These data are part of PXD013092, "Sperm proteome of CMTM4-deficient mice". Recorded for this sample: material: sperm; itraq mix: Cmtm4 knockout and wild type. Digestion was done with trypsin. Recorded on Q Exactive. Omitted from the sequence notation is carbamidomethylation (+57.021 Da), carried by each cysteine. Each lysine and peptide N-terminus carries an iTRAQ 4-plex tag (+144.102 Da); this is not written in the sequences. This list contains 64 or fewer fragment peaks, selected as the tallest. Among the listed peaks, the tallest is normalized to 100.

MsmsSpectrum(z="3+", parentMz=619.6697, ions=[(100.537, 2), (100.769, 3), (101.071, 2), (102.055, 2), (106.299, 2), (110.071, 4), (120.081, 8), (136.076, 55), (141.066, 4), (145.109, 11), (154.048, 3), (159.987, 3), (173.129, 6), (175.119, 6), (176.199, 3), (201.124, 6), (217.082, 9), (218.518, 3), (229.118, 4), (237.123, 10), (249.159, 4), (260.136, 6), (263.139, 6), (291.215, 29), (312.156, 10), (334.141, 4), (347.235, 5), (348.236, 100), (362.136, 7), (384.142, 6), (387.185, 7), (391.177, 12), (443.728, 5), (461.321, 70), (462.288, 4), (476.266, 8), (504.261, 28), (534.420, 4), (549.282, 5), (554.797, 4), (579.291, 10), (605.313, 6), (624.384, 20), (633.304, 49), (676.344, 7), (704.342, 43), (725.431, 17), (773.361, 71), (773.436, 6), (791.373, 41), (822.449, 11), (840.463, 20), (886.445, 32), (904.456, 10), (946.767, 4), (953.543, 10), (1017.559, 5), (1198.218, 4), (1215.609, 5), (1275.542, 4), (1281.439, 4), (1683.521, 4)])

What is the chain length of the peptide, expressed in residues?
Number of residues: 14.

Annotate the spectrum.
348.236 -> y2+ | 773.361 -> b6-H2O+ | 461.321 -> y3+ | 136.076 -> imm Y | 633.304 -> b4+ | 704.342 -> b5+ | 791.373 -> b6+ | 886.445 -> b7-H2O+ | 291.215 -> y1+ | 504.261 -> b3+ | 624.384 -> y4+ | 840.463 -> y6+ | 725.431 -> y5+ | 391.177 -> b2+ | 145.109 -> intact tag | 822.449 -> y6-H2O+ | 953.543 -> y7+ | 904.456 -> b7+ | 217.082 -> DT internal | 476.266 -> a3+ | 676.344 -> a5+ | 201.124 -> SI internal | 173.129 -> SI-CO internal | 605.313 -> a4+ | 260.136 -> b1+ | 1215.609 -> b10-H2O+ | 229.118 -> LD internal | 102.055 -> imm E

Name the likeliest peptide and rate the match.
DMLEASILDTYLGK (99%)

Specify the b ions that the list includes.
b1, b2, b3, b4, b5, b6 and b7.

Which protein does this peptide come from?
T-complex protein 1 subunit theta (Cct8, P42932), residues 491 to 504; number of other genes with the same peptide: 1.